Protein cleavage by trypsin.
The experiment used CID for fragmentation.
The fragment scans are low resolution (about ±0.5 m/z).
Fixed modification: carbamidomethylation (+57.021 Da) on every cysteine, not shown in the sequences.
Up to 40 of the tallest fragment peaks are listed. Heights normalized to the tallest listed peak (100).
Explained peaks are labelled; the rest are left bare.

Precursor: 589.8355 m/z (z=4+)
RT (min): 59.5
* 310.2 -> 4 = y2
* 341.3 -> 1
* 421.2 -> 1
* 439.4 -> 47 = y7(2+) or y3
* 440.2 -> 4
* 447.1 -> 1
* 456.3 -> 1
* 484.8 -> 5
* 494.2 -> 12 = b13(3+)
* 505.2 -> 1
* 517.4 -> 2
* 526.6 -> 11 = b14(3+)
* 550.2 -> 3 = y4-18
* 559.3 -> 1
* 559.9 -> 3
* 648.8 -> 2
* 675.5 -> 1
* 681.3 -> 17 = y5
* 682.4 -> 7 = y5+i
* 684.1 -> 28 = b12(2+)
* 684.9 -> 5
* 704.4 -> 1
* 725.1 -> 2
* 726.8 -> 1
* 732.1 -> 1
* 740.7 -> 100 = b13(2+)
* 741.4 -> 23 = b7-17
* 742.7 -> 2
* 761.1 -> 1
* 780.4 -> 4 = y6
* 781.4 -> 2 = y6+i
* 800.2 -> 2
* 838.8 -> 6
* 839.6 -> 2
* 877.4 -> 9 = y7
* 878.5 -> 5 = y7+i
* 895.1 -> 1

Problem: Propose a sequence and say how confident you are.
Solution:
1. AIKAKMDELRPLIPVLEEYK (prob. 0.99)